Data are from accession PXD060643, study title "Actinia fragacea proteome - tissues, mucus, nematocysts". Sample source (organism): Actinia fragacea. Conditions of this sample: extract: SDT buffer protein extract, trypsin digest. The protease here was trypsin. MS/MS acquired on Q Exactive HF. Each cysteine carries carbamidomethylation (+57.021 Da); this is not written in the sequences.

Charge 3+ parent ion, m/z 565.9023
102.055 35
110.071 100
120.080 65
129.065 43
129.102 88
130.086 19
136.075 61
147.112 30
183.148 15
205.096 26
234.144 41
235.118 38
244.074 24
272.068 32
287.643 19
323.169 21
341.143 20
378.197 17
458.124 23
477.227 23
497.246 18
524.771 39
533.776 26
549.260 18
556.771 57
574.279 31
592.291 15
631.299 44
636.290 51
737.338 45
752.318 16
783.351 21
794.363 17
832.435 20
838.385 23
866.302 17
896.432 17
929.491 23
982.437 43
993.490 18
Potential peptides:
  ECEGTHSTYGPGADSK	0.90
PTMs: only the fixed ones
Chemical formula: C68H102N20O29S
Share of listed intensity explained: 46%
From protein: Sushi, von Willebrand factor type A, EGF and pentraxin domain-containing protein 1-like isoform X1 (LOC116286217, A0A6P8GYC5)
Measured neutral mass: 1694.685 Da
Order taken from the database: E1-H6, S7-T8, G12-D14
Annotation:
mz,ion
110.071,imm. H
129.102,y_1-18
136.075,imm. Y
631.299,y_7
982.437,y_10
234.144,y_2
102.055,a_1
272.068,b_2-18
574.279,y_6
147.112,y_1
477.227,y_5
341.143,PGAD internal
130.086,y_1-17
287.643,y_6^2
794.363,y_8